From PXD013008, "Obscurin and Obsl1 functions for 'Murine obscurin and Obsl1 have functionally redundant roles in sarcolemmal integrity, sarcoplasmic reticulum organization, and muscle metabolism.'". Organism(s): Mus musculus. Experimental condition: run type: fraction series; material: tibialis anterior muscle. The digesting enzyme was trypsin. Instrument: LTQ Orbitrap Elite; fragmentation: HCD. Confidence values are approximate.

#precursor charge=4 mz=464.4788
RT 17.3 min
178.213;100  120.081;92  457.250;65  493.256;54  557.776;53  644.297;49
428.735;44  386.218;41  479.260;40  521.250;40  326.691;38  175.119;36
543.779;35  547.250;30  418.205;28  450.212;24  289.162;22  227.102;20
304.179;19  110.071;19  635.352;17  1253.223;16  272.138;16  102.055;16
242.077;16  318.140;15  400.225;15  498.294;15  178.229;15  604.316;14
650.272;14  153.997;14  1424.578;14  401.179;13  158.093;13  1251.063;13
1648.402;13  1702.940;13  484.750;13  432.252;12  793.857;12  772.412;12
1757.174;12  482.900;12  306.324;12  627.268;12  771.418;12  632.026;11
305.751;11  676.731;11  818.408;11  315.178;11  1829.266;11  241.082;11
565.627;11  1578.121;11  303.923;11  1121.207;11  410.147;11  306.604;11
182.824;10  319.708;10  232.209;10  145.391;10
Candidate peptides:
* [TMT6plex]-REHFGEEPPEENR [0.99]
Formula: C76[13C]4H120N23[15N]O27; Error: +0.1 ppm; Matched intensity: 42%; Bonds covered: 10 of 12; Protein: Ryanodine receptor 1 (Ryr1, E9PZQ0); Taxon: Mus musculus; Measured neutral mass: 1853.886 Da
Assignments: E immonium at 102.055 | H immonium at 110.071 | F immonium at 120.081 | y1-NH3 at 158.093 | y1 at 175.119 | EP internal at 227.102 | y2-NH3 at 272.138 | y2 at 289.162 | b3++ at 326.691 | b4++ at 400.225 | y3-NH3 at 401.179 | y3 at 418.205 | b5++ at 428.735 | b6++ at 493.256 | y4 at 547.250 | b7++ at 557.776 | y5-NH3 at 627.268 | b3-NH3 at 635.352 | y5 at 644.297